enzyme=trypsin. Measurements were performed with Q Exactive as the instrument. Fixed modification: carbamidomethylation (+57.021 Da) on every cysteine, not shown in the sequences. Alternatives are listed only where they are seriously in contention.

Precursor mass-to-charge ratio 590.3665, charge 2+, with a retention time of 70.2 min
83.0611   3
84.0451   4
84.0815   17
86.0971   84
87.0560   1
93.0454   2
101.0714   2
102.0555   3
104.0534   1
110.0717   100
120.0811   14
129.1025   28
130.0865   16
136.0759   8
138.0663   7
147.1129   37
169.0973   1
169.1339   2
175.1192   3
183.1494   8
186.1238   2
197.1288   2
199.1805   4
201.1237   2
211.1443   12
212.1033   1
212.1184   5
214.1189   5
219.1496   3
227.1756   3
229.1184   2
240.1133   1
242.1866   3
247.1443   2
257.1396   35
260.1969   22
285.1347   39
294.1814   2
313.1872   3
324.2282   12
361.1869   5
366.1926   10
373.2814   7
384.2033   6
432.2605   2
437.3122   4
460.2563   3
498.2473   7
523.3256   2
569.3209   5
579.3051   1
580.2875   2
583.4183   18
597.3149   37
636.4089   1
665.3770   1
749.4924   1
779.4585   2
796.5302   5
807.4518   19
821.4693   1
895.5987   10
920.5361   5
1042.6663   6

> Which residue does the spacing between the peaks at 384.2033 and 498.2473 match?
The gap amounts to 114.0440; the matching residue is asparagine (N) at residue mass 114.0429.

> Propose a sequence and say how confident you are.
1. HFVNVPIILK, very high

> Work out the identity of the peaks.
Imm-K-NH3 84.0815; Imm-L/I 86.0971; Imm-N 87.0560; Imm-H 110.0717; Imm-F 120.0811; y1-H2O 129.1025; y1-NH3 130.0865; y1 147.1129; int. VP-CO 169.1339; int. PI-CO 183.1494; int. VN-CO 186.1238; int. VP 197.1288; int. II-CO 199.1805; int. PI 211.1443; int. VN 214.1189; int. FV-CO 219.1496; int. II 227.1756; y2-H2O 242.1866; int. FV 247.1443; a2 257.1396; y2 260.1969; b2 285.1347; int. VNV 313.1872; int. PII 324.2282; int. FVN 361.1869; b3-H2O 366.1926; y3 373.2814; b3 384.2033; int. PIIL 437.3122; int. FVNV 460.2563; b4 498.2473; a5 569.3209; b5-H2O 579.3051; b5-NH3 580.2875; y5 583.4183; b5 597.3149; a7 779.4585; y7 796.5302; b7 807.4518; y8 895.5987; b8 920.5361; y9 1042.6663

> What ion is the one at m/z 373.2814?
Assignment for m/z 373.2814: y3, i.e. the last 3 residues (ILK), charge 1+.